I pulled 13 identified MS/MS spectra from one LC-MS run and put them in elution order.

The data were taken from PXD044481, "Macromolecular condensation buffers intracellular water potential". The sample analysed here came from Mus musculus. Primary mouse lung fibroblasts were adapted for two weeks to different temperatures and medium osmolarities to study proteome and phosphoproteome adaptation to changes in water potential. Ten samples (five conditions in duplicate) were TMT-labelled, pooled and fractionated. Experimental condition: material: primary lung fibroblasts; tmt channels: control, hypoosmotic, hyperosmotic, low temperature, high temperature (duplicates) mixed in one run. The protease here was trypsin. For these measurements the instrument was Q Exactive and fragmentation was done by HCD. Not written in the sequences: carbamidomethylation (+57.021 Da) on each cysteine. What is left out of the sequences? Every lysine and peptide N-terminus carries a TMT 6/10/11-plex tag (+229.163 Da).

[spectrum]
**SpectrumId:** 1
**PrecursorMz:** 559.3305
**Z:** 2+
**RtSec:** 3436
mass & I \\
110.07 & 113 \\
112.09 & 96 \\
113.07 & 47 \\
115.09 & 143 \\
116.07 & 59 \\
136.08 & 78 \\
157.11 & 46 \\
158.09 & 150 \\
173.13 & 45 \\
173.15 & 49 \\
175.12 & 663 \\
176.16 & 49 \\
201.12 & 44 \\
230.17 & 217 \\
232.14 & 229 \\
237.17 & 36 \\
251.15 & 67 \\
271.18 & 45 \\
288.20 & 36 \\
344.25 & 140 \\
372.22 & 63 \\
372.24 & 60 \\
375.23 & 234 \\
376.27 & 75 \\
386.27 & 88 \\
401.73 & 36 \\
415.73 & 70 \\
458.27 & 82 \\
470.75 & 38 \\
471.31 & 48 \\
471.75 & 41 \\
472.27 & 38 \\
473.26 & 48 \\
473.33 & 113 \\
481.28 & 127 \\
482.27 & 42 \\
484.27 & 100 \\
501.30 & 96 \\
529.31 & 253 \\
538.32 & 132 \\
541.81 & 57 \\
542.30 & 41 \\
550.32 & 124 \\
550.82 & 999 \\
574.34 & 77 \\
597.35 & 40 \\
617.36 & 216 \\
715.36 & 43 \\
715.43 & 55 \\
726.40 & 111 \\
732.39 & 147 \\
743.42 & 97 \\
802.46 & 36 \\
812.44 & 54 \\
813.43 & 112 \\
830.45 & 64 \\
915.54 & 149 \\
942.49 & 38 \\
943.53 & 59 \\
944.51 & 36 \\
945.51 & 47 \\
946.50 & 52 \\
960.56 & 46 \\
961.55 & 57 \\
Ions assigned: immonium R-17 112.09, y1-18 157.11, y1-17 158.09, SL-28 internal 173.13, y1 175.12, SL internal 201.12, intact tag 230.17, y2-17 271.18, y2 288.20, b4^2+ 372.22, y3 375.23, b1 386.27, b5^2+ 415.73, b6^2+ 472.27, b2-17 484.27, b2 501.30, prec-18^2+ 550.32, prec-17^2+ 550.82, b3-17 597.35, y5 617.36, y6-17 715.36, a4 715.43, b4-17 726.40, y6 732.39, b4 743.42, a5 802.46, b5-18 812.44, b5-17 813.43, b5 830.45
Shortlist: {"RDLESLR": 0.95}

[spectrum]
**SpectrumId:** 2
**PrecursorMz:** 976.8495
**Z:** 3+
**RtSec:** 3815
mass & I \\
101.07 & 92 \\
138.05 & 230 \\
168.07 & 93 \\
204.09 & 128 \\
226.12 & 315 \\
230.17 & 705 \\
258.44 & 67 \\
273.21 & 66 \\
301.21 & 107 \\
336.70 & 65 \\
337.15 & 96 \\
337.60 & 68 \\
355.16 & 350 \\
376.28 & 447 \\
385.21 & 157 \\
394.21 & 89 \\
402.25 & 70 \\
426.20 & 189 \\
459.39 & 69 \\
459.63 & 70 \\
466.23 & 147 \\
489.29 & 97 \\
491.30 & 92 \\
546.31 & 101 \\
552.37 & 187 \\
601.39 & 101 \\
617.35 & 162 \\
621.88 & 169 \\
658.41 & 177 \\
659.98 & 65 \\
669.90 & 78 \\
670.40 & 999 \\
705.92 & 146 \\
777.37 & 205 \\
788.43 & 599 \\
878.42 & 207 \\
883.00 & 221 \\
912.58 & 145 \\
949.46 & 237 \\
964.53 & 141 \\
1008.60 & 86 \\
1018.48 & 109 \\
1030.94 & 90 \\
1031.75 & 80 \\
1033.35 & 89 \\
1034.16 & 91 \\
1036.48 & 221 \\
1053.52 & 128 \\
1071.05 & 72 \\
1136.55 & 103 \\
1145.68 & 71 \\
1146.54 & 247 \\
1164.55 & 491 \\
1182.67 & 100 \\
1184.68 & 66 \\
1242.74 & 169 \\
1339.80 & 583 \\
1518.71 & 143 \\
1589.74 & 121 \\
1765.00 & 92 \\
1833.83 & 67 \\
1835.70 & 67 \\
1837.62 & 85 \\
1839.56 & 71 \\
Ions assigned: immonium Q 101.07, QP internal 226.12, intact tag 230.17, a1 273.21, b1 301.21, PQE-18 internal 337.15, PQE internal 355.16, y1 376.28, b2 402.25, PQEA internal 426.20, b3 489.29, y2 491.30, b4 546.31, PPK internal 552.37, b5 617.35, y7^2+ 621.88, y8^2+ 670.40, y9^2+ 705.92, b6 777.37, y5 788.43, b7 878.42, y12^2+ 883.00, b8 949.46, b9-18 1018.48, b9 1036.48, b17^2+ 1071.05, a10 1136.55, y6 1145.68, b10-18 1146.54, b10 1164.55, y7 1242.74, y8 1339.80, b13 1518.71, b14 1589.74, y12 1765.00
Shortlist: {"ATSGACTASQPQEAPPKPAEDK": 0.99}

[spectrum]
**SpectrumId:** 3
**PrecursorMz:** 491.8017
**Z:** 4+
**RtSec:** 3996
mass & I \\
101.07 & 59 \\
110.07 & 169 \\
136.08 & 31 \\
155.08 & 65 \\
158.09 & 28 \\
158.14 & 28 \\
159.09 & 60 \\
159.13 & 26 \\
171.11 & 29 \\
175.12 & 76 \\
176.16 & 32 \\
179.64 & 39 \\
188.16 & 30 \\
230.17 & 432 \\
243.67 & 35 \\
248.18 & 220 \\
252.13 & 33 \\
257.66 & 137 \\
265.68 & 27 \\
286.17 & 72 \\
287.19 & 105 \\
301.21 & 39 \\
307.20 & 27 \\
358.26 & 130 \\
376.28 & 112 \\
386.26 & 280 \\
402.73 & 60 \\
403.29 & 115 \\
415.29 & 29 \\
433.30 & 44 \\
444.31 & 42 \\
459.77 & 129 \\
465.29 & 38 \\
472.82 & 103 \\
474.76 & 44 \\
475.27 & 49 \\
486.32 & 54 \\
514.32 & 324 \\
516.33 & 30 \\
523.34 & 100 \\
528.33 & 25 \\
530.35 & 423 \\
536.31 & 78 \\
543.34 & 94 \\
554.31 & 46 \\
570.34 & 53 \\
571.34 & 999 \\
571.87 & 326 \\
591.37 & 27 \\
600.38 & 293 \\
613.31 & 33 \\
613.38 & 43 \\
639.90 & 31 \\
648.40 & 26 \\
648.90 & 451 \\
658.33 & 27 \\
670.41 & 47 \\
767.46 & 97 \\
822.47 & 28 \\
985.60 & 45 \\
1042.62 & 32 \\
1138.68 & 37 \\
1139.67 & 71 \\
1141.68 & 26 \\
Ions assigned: immonium Q 101.07, GP internal 155.08, intact tag 230.17, GPP internal 252.13, y3^2+ 265.68, b1 287.19, a2 358.26, y1 376.28, b2 386.26, y2-18 415.29, y2 433.30, y4^2+ 444.31, y10^3+ 465.29, y5^2+ 472.82, a3 486.32, b3 514.32, TGK internal 516.33, y6^2+ 523.34, y3 530.35, a4 543.34, b4-17 554.31, b4 571.34, y7^2+ 571.87, y8-18^2+ 591.37, y8^2+ 600.38, PTGK internal 613.38, y9-18^2+ 639.90, y9^2+ 648.90, PGPTGK internal 767.46, b7 822.47
Shortlist: {"GVQGPPGPTGKPGK": 0.99}

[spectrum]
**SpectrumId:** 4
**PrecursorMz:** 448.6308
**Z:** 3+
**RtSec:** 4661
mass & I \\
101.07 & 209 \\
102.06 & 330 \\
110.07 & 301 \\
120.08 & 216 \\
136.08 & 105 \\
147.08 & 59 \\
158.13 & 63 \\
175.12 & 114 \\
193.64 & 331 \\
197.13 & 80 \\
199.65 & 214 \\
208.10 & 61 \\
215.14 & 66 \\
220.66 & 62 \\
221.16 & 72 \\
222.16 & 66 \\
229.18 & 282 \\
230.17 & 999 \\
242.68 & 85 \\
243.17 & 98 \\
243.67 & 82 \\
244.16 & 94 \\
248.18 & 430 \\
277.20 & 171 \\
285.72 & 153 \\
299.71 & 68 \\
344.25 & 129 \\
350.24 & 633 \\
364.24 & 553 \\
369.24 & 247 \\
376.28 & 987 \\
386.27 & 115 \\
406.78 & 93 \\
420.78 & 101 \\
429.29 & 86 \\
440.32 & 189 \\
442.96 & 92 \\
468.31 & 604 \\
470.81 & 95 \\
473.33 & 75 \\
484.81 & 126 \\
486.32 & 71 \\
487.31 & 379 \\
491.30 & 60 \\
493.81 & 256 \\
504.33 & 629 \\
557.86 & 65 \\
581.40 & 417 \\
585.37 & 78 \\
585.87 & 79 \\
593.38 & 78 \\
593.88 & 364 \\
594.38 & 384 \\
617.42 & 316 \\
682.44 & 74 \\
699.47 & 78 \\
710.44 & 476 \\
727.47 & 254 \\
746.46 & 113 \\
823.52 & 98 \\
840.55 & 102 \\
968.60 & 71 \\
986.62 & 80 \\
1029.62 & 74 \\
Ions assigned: immonium Q 101.07, immonium E 102.06, b1^2+ 193.64, intact tag 230.17, b2^2+ 243.17, y2-17^2+ 244.16, b3^2+ 299.71, b4^2+ 364.24, y1 376.28, b1 386.27, b5^2+ 420.78, prec-17^3+ 442.96, b2-17 468.31, y6-18^2+ 470.81, b6^2+ 484.81, y2-18 486.32, y2-17 487.31, y2 504.33, b3-17 581.40, y3 617.42, a4 699.47, b4-17 710.44, b4 727.47, y4 746.46, b5-17 823.52, b5 840.55, b6 968.60
Shortlist: {"RVIELQK": 0.99}

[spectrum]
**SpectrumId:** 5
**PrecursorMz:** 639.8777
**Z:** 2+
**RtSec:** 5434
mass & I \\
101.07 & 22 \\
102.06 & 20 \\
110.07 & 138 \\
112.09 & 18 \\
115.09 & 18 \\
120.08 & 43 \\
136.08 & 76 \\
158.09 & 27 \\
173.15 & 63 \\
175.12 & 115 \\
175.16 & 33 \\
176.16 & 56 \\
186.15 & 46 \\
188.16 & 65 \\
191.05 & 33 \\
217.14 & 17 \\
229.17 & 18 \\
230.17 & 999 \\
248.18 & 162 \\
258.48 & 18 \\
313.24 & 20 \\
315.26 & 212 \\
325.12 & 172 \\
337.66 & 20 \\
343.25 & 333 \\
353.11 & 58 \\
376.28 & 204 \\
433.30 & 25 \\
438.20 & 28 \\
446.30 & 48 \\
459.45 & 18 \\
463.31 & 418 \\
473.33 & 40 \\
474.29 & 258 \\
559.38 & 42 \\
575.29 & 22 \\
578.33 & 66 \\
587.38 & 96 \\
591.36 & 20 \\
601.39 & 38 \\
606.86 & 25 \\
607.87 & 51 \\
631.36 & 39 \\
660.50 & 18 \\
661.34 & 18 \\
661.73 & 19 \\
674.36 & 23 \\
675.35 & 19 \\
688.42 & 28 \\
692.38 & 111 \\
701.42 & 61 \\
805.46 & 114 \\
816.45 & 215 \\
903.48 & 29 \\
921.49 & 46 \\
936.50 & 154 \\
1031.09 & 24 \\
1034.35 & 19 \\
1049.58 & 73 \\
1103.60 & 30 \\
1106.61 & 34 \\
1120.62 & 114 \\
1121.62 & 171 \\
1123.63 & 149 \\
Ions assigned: intact tag 230.17, a1 315.26, b1 343.25, y1 376.28, a2 446.30, y2 463.31, b2 474.29, a3 559.38, y3 578.33, b3 587.38, prec-17^2+ 631.36, y4-17 675.35, y4 692.38, b4 701.42, y5 805.46, b5 816.45, b6 903.48, y6 936.50
Shortlist: {"LMLNDSK": 0.99}

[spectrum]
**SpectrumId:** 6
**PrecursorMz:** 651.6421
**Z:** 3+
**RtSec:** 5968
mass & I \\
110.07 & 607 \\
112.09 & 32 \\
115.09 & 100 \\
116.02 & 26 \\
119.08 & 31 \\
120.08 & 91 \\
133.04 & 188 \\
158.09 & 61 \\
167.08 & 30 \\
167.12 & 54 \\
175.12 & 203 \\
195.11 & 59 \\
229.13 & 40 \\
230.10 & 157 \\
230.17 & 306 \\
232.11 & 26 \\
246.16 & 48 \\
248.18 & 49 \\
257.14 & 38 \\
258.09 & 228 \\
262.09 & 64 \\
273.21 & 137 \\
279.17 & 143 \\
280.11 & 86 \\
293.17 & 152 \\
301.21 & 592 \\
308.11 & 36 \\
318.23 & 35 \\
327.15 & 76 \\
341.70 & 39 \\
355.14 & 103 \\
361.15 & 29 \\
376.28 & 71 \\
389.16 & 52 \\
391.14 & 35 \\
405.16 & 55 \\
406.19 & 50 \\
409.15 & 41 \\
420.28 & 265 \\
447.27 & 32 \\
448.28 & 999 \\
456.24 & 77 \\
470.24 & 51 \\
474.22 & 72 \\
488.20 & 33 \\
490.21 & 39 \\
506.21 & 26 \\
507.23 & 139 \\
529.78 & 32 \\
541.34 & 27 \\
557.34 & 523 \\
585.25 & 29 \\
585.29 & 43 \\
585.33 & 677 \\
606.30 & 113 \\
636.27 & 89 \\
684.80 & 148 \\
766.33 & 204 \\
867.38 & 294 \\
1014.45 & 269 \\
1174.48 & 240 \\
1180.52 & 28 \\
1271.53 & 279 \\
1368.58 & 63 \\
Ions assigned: immonium H 110.07, immonium R-17 112.09, immonium F 120.08, immonium C(cam) 133.04, y1-17 158.09, PP-28 internal 167.12, y1 175.12, PP internal 195.11, y2-17 229.13, PC-28 internal 230.10, intact tag 230.17, y2 246.16, PC internal 258.09, TC internal 262.09, a1 273.21, CF-28 internal 280.11, b3^2+ 293.17, b1 301.21, CF internal 308.11, b4^2+ 341.70, PPC internal 355.14, TCV internal 361.15, y3-17 389.16, CFT-18 internal 391.14, PCF internal 405.16, y3 406.19, CFT internal 409.15, a2 420.28, b2 448.28, b6^2+ 470.24, y4-17 490.21, PCFT internal 506.21, y4 507.23, a3 557.34, b8-18^2+ 585.29, b3 585.33, y5 606.30, y10^2+ 636.27, y11^2+ 684.80, y6 766.33, y7 867.38, y8 1014.45, y9 1174.48, y10 1271.53, y11 1368.58
Shortlist: {"AFHPPCFTCVTCAR": 0.99}

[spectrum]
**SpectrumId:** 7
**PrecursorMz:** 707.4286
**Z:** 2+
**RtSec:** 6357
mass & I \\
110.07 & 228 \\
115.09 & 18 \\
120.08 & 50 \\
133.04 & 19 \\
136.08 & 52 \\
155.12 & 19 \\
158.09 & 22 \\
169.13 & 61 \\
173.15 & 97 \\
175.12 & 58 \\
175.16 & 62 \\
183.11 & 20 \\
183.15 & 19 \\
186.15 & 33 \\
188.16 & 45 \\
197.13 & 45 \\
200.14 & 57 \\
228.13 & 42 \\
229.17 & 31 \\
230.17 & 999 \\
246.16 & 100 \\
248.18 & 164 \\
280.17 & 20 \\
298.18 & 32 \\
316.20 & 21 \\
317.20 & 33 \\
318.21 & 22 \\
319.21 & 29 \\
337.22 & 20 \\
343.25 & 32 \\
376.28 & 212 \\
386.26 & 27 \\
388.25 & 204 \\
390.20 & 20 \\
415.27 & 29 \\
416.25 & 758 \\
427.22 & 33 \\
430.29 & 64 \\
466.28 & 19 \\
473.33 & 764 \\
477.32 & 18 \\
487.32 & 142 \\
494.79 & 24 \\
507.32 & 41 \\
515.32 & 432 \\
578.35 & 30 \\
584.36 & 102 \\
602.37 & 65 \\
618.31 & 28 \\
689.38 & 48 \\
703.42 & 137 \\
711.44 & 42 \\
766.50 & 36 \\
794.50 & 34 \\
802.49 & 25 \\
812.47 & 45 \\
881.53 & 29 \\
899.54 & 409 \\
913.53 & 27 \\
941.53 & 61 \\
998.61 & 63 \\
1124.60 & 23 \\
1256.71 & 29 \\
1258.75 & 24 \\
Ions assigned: VP-28 internal 169.13, VP internal 197.13, intact tag 230.17, PVT-18 internal 280.17, PVT internal 298.18, y1 376.28, a1 388.25, b1 416.25, PVTE internal 427.22, y2 473.33, a2 487.32, b2 515.32, y3-18 584.36, y3 602.37, y4 703.42, b4 711.44, y5 802.49, y6-18 881.53, y6 899.54, a6 913.53, b6 941.53, y7 998.61
Shortlist: {"WVPVTEPK": 0.99}

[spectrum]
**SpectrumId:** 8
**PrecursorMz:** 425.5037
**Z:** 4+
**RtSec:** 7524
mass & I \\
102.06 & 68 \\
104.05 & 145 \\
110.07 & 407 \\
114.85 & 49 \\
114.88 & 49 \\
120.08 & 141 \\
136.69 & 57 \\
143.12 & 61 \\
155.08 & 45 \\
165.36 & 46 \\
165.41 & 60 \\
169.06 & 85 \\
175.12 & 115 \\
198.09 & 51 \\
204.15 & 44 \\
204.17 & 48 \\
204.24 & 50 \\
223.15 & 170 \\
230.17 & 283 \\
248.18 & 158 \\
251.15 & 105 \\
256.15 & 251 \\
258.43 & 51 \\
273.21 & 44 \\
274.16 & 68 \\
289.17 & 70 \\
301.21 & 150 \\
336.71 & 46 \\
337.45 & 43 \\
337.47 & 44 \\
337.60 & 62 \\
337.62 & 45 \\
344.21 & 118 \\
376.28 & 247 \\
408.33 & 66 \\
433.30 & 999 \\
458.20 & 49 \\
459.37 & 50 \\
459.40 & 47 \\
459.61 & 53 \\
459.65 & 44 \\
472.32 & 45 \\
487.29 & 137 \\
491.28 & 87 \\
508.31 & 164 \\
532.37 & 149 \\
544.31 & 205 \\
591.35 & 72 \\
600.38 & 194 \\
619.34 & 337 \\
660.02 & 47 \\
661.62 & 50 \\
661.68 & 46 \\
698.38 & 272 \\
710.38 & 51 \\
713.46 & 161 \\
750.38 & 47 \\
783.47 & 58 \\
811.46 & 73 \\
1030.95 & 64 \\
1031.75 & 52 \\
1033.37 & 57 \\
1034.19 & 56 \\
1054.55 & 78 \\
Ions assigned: immonium E 102.06, intact tag 230.17, a1 273.21, b1 301.21, y1 376.28, y2 433.30, b2 487.29, y3 532.37, b3 544.31, b5 698.38, a6 783.47, b6 811.46, b9 1054.55
Shortlist: {"AWGPGLEGGIVGK": 0.99}

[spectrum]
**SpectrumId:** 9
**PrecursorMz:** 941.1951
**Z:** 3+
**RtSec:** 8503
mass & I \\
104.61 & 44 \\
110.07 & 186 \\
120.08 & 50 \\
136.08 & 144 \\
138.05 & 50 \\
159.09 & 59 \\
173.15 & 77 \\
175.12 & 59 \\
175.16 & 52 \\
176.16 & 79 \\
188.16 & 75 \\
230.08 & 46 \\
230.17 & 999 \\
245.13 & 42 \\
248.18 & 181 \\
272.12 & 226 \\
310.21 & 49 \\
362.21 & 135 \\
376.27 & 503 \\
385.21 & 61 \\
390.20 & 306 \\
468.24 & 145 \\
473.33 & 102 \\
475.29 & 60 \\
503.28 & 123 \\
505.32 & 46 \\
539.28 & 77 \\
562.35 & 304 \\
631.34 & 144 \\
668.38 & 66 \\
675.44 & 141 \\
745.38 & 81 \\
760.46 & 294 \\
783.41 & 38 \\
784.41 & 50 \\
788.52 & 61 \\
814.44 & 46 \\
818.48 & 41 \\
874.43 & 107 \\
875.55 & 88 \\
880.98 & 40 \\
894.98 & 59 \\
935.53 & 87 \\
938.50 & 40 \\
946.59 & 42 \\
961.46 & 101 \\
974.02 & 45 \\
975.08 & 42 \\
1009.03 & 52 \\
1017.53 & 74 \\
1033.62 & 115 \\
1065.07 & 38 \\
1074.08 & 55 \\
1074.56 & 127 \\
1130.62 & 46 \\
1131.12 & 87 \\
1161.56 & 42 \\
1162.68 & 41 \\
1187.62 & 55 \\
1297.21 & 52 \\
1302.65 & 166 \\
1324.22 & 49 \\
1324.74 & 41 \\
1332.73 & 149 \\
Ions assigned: immonium W 159.09, intact tag 230.17, a1 362.21, y1 376.27, b1 390.20, a2 475.29, b2 503.28, y2 562.35, b3 631.34, y3 675.44, b4 745.38, y9^2+ 760.46, y4 788.52, b5 874.43, y5 875.55, b11^2+ 894.98, prec-17^3+ 935.53, b12^2+ 938.50, y6 946.59, b6 961.46, b13^2+ 974.02, b14^2+ 1017.53, y7 1033.62, b15-18^2+ 1065.07, b15^2+ 1074.08, b16^2+ 1130.62, b16^2+ 13C 1131.12, b8 1187.62, b9 1302.65
Shortlist: {"CLQNESLIDKESASLLWK": 0.99}

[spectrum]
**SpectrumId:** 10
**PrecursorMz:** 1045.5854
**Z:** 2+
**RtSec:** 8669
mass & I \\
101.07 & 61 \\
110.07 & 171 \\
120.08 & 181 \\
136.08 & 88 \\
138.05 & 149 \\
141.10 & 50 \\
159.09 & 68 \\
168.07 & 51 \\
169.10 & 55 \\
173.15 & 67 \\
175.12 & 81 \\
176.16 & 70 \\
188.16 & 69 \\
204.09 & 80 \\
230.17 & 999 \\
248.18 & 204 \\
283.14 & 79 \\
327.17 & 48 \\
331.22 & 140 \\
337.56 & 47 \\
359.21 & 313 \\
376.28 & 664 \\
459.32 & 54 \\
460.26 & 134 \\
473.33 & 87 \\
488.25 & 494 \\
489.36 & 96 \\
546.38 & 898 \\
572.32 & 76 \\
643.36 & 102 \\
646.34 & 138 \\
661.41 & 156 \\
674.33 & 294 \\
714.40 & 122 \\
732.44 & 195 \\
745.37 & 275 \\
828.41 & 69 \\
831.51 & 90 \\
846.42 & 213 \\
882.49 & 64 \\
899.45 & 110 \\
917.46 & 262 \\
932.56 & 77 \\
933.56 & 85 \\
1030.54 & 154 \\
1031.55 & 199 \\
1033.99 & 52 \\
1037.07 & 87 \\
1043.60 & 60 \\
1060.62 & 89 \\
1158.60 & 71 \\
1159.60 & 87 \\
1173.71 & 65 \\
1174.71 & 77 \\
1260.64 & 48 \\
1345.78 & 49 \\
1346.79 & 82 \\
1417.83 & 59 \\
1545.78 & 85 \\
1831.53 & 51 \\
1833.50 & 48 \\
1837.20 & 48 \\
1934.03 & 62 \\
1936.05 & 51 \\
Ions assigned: immonium Q 101.07, immonium W 159.09, intact tag 230.17, a1 331.22, b1 359.21, y1 376.28, a2 460.26, b2 488.25, y2 489.36, y3 546.38, a3 646.34, y4 661.41, b3 674.33, y5 732.44, b4 745.37, b5-18 828.41, y6 831.51, b5 846.42, b6-18 899.45, b6 917.46, y7 932.56, y7 13C 933.56, b7 1030.54, b7 13C 1031.55, prec-17^2+ 1037.07, y8-17 1043.60, y8 1060.62, b8 1158.60, b8 13C 1159.60, y9 1173.71, y9 13C 1174.71, y11 1345.78
Shortlist: {"EEWATAIQTVADGLK": 0.90}

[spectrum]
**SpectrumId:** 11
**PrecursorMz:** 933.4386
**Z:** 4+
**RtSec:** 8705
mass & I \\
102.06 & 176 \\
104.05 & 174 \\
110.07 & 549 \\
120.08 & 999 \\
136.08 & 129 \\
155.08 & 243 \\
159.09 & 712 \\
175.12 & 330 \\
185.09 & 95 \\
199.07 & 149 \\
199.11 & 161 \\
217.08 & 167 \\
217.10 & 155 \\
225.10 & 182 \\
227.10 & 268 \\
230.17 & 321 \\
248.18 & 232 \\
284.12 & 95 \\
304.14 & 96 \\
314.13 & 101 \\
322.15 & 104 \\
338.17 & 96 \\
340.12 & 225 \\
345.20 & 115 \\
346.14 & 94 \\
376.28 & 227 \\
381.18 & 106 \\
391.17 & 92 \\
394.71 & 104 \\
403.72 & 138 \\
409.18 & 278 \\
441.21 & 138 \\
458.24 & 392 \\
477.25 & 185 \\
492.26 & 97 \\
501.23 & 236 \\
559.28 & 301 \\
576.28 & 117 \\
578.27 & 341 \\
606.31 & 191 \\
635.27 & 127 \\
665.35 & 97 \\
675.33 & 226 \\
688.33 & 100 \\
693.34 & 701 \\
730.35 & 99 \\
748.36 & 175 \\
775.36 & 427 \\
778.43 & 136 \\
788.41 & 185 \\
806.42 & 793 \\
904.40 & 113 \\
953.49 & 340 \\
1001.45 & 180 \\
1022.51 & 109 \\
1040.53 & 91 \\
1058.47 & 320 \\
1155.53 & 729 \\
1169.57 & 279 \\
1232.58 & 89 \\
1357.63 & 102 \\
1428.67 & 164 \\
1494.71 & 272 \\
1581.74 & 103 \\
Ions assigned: immonium E 102.06, immonium M 104.05, immonium H 110.07, immonium F 120.08, PG internal 155.08, immonium W 159.09, y1 175.12, PS internal 185.09, SE-18 internal 199.07, TP internal 199.11, SE internal 217.08, SH internal 225.10, PE internal 227.10, intact tag 230.17, GPE internal 284.12, PSH-18 internal 304.14, SPE internal 314.13, PSH internal 322.15, b1 345.20, PGPE internal 381.18, PSHS internal 409.18, y4-17 441.21, y4 458.24, b2 492.26, y9^2+ 501.23, y5 559.28, y11^2+ 578.27, b3 606.31, PSHSPE internal 635.27, a4 665.35, b4-18 675.33, y6 688.33, b4 693.34, y7 775.36, a5 778.43, b5-18 788.41, b5 806.42, y8 904.40, b6 953.49, y9 1001.45, b7-18 1022.51, b7 1040.53, y10 1058.47, y11 1155.53, b8 1169.57, b10 1357.63, b11 1428.67, y14 1494.71, y15 1581.74
Shortlist: {"DFNSIFSEMGAWTLPSHSPELPGPESETPGER": 0.99}

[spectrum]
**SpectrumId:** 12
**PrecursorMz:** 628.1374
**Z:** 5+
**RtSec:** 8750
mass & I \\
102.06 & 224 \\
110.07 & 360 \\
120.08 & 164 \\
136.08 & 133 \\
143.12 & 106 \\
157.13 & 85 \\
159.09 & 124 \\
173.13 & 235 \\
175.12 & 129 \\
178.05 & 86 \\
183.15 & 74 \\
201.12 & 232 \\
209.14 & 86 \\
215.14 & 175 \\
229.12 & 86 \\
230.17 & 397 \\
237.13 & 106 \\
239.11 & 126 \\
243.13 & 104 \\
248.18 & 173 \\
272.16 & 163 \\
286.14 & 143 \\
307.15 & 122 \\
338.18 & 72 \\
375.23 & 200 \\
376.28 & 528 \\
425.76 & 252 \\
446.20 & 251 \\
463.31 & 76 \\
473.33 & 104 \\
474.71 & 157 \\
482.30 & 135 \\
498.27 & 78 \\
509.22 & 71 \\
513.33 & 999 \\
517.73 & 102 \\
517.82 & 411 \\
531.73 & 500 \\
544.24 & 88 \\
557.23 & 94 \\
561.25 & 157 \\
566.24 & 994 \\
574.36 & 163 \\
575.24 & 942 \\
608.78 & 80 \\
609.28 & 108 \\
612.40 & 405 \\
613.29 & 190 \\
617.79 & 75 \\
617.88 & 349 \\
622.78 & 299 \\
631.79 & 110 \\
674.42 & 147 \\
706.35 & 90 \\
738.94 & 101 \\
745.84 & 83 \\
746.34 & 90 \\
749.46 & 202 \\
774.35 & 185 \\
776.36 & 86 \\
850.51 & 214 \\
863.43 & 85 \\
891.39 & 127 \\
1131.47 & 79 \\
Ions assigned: immonium E 102.06, immonium H 110.07, immonium Y 136.08, SL-28 internal 173.13, SL internal 201.12, HV-28 internal 209.14, IT internal 215.14, LD internal 229.12, intact tag 230.17, HV internal 237.13, TH internal 239.11, LE internal 243.13, SIA internal 272.16, LDG internal 286.14, b3^2+ 307.15, THV internal 338.18, y4^2+ 375.23, y1 376.28, y5^2+ 425.76, b5^2+ 446.20, b6^2+ 474.71, y6^2+ 482.30, b2 498.27, y2 513.33, y7^2+ 517.82, b7^2+ 531.73, b8-18^2+ 566.24, y8^2+ 574.36, b8^2+ 575.24, y3 612.40, b3 613.29, y9^2+ 617.88, b9-18^2+ 622.78, b9^2+ 631.79, y10^2+ 674.42, y11^2+ 738.94, b11^2+ 745.84, b11^2+ 13C 746.34, y4 749.46, b12^2+ 774.35, b4 776.36, y5 850.51, b5 891.39, b8-18 1131.47
Shortlist: {"MHDYDGNSLLDGLELSIAITHVHK": 0.99}

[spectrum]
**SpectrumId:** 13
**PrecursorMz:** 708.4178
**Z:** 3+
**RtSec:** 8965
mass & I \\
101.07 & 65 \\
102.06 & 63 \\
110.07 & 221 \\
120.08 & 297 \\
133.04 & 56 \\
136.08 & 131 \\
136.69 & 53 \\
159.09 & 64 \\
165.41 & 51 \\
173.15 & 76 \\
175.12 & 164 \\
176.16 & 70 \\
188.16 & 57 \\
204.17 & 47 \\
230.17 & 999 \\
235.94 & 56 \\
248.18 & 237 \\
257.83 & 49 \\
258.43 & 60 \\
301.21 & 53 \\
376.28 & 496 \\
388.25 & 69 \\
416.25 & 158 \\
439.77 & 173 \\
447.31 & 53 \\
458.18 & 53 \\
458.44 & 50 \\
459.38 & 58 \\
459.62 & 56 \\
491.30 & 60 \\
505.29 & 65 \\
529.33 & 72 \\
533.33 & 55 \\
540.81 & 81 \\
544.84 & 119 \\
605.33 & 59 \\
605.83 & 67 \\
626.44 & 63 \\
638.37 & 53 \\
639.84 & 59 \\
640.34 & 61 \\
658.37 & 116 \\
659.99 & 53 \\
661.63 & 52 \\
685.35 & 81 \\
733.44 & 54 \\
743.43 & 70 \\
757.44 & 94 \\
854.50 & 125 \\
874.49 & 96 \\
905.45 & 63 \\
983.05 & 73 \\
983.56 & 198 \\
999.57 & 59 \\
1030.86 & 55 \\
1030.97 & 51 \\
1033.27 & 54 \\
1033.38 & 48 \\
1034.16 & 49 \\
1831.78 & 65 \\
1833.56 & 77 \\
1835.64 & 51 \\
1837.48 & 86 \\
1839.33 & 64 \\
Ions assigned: immonium E 102.06, immonium F 120.08, immonium W 159.09, intact tag 230.17, y1 376.28, a1 388.25, b1 416.25, y2 491.30, b2 529.33, y3 638.37, b3 658.37, y8^2+ 733.44, b8^2+ 743.43, b4 757.44, y10^2+ 854.50, b10^2+ 874.49, b6 999.57
Shortlist: {"WLEVLEKEFDK": 0.99}